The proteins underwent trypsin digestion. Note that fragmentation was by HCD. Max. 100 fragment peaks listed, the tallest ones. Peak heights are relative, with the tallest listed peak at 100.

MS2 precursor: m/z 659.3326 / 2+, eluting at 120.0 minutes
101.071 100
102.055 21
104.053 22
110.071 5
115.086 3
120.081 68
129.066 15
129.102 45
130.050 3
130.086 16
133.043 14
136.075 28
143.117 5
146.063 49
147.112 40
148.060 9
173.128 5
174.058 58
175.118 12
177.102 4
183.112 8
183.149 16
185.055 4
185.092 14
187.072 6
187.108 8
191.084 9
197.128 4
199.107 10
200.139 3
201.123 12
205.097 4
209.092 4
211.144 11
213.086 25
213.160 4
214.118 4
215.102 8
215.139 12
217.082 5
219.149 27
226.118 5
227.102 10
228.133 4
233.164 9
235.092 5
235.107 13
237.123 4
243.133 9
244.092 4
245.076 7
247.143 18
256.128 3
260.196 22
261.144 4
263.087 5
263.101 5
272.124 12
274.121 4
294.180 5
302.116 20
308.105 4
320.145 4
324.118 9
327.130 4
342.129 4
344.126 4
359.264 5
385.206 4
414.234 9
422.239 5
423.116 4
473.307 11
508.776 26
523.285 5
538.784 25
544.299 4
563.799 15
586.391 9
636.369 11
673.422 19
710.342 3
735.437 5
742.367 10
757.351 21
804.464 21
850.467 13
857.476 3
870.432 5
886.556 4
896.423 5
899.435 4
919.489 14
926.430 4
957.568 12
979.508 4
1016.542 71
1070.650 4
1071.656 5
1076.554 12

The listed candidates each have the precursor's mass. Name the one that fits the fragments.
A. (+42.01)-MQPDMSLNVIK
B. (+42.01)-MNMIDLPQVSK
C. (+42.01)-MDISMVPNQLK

(A)
How many b and y ions does each candidate match? 12 for A, 2 for B and 3 for C.

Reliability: very high, 99%
Peaks accounted for: 147.112 y1; 260.196 y2; 359.264 y3; 473.307 y4; 586.391 y5; 673.422 y6; 804.464 y7; 919.489 y8; 1016.542 y9; 508.776 y9²⁺; 174.058 b1; 302.116 b2; 129.102 y1-H2O; 130.086 y1-NH3; 563.799 y10-H2O²⁺; 146.063 a1; 274.121 a2; 344.126 internal-PDM; 414.234 internal-SLNV; 101.071 imm. Q; 104.053 imm. M